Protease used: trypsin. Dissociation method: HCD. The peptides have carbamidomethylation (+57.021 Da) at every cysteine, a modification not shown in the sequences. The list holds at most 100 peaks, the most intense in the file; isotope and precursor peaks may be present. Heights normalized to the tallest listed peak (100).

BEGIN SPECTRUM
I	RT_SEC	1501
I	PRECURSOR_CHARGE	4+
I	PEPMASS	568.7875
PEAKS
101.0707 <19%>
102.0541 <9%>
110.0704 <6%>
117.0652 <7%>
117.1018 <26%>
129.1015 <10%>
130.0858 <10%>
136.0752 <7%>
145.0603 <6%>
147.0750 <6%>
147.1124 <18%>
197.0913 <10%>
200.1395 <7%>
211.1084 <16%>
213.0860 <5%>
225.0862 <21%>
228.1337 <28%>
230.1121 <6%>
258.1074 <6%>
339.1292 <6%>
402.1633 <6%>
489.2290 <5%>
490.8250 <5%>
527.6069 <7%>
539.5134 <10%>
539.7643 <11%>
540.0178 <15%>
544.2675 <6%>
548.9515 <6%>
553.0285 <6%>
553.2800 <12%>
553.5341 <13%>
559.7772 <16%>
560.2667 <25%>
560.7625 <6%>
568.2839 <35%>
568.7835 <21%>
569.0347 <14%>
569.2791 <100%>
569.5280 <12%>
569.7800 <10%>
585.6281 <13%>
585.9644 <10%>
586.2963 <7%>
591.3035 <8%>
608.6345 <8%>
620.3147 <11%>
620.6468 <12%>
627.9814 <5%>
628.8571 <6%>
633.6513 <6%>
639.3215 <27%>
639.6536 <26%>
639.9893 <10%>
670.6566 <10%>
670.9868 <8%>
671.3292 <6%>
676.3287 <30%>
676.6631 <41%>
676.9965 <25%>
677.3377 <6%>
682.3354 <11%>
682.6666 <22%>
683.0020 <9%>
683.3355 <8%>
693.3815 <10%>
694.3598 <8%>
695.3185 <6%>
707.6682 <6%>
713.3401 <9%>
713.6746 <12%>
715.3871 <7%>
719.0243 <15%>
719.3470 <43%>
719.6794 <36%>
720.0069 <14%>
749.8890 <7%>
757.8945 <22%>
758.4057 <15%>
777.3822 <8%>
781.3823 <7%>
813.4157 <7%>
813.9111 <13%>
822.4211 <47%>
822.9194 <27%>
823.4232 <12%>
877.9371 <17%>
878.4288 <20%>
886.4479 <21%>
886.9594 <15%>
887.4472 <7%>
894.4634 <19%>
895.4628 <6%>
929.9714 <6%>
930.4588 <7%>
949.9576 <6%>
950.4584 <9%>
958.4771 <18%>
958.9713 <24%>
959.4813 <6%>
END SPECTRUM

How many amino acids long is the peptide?
Length: 19 residues.

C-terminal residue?
K (lysine).

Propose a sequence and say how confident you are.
{"VQEGSQEEELRQANRELEK": 0.99}

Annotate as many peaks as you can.
147.11 [y1], 628.86 [y10^2], 693.38 [y11^2], 757.89 [y12^2], 822.42 [y13^2], 886.45 [y14^2], 591.30 [y14^3], 929.97 [y15^2], 620.31 [y15^3], 958.48 [y16^2], 639.32 [y16^3], 682.34 [y17^3], 228.13 [b2], 877.94 [b15^2], 585.63 [b15^3], 129.10 [y1-H2O], 130.09 [y1-NH3], 813.42 [y13-H2O^2], 813.91 [y13-NH3^2], 949.96 [y16-NH3^2], 211.11 [b2-NH3], 200.14 [a2], 568.78 [parent^4], 402.16 [int QEGS], 101.07 [immonium Q], 102.05 [immonium E], 569.03 [parent^4 M+1], 585.96 [b15^3 M+1], 586.30 [b15^3 M+2], 620.65 [y15^3 M+1], 639.65 [y16^3 M+1], 639.99 [y16^3 M+2], 682.67 [y17^3 M+1], 683.00 [y17^3 M+2], 683.34 [y17^3 M+3], 822.92 [y13^2 M+1], 823.42 [y13^2 M+2], 950.46 [y16-NH3^2 M+1], 958.97 [y16^2 M+1], 959.48 [y16^2 M+2]

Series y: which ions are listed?
y1, y10, y11, y12, y13, y14, y15, y16 and y17.

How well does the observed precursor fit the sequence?
We calculate m/z 568.7846, so the error is +5.2 ppm.